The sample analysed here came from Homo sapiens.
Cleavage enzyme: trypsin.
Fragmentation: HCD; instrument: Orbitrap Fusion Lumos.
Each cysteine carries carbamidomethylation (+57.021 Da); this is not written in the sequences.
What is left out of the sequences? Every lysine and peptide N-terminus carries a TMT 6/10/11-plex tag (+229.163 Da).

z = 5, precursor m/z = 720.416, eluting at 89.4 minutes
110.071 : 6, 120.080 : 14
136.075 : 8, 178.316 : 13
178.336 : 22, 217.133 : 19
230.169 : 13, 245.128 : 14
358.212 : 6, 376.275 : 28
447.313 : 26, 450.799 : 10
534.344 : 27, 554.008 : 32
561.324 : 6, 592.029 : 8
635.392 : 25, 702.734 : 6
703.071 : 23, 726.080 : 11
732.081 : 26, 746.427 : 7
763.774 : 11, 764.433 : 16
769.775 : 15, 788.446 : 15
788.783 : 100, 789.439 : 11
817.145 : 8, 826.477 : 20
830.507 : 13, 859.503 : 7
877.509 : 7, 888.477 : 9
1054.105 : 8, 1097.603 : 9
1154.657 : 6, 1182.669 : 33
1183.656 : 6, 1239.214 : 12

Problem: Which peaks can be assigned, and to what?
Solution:
  376.275 y1 +K
  447.313 y2 +A
  534.344 y3 +S
  635.392 y4 +T
  764.433 y5 +E
  561.324 y8(2+) +PFL
  746.427 y12(2+)
  450.799 b4(2+)
  592.029 b10(3+)
  1054.105 b13(2+) +FAD
  703.071 b13(3+)
  732.081 b14(3+) +S
  769.775 b15(3+) +L
  1182.669 b16(2+) +G
  788.783 b16(3+)
  1239.214 b17(2+) +I
  826.477 b17(3+)
  859.503 y6-H2O
  217.133 int(PF-CO)
  245.128 int(PF)
  358.212 int(IPF)
  120.080 Imm-F
  230.169 tag ion

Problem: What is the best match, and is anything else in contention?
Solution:
#1 KVVDNTTAKEFADSLGIPFLETSAK (99%)